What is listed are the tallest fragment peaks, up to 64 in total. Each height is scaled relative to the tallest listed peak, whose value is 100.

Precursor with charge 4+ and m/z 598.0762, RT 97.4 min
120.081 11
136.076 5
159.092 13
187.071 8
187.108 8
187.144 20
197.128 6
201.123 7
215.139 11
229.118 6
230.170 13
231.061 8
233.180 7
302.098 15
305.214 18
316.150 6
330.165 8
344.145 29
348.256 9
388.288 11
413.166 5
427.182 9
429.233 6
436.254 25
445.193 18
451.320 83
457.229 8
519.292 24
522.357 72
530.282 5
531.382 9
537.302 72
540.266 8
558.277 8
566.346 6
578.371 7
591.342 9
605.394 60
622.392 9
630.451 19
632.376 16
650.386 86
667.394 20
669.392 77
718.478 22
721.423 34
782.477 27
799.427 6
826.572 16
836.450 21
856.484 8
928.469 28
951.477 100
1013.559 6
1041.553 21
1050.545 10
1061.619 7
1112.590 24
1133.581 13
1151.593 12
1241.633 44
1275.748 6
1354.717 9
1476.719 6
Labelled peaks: y1 +K(+304.21) (451.32) | y2 +A (522.36) | y3 +M(+15.99) (669.39) | y4 +I (782.48) | b1 +(+304.21)-M (436.25) | b2 +T (537.30) | b3 +L (650.39) | b4 +A (721.42) | b5 +D (836.45) | b6 +D (951.48) | b7 +V (1050.55) | b8 +T (1151.59) | y3-CH4SO (605.39) | y4-CH4SO (718.48) | y7-CH4SO (1061.62) | y9-CH4SO (1275.75) | b2-H2O (519.29) | b3-H2O (632.38) | b8-H2O (1133.58) | b11-H2O (1476.72) | a3 (622.39) | internal AD (187.07) | internal TL-CO (187.14) | internal TL-H2O (197.13) | internal VT (201.12) | internal TL (215.14) | internal LD (229.12) | internal DD (231.06) | internal ADD (302.10) | internal DVT (316.15) | internal TLD (330.17) | internal LDD (344.15) | internal DVTL (429.23) | internal TLDD (445.19) | internal LDDL (457.23) | whole tag (305.21)
Peptide candidates:
* (+304.21)-MTLADDVTLDDLIM(+15.99)AK(+304.21) (confidence 99%)
Elemental formula: C91[13C]14H179N19[15N]4O34S2
Monoisotopic mass: 2388.2777 Da
Error: -0.9 ppm
Bonds covered: 12 of 15
Neutral mass: 2388.276 Da

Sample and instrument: Taxonomy: Rattus norvegicus. Conditions of this sample: material: hippocampus; time: aged (70 weeks old at start); tmt mix: ethanol gavage and water gavage rats; fraction: 1. Proteins were digested with trypsin. The instrument was Q Exactive HF.